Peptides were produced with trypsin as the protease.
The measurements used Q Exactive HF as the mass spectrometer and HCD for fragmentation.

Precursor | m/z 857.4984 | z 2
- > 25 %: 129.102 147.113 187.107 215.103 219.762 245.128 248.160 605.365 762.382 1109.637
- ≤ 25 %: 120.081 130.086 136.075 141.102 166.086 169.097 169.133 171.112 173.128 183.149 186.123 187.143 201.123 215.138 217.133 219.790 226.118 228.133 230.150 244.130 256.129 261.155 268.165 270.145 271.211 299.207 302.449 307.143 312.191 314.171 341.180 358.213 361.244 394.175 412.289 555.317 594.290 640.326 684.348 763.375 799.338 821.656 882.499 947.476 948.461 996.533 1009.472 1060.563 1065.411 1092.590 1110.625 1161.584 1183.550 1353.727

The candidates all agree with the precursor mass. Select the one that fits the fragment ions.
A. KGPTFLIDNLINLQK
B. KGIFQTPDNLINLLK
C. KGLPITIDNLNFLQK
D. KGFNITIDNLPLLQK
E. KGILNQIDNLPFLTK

E. b and y ion matches: 2 for A, 3 for B, 3 for C, 2 for D and 11 for E.

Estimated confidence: 99%
Peak assignments: 120.081: immonium F, 129.102: y1-H2O, 130.086: y1-NH3, 147.113: y1, 169.097: b2-NH3, 186.123: b2, 230.150: y2-H2O, 248.160: y2, 271.211: a3, 299.207: b3, 358.213: LPF internal, 361.244: y3, 412.289: b4, 555.317: b10²⁺, 605.365: y5, 882.499: b8, 996.533: b9, 1092.590: b10-NH3, 1109.637: b10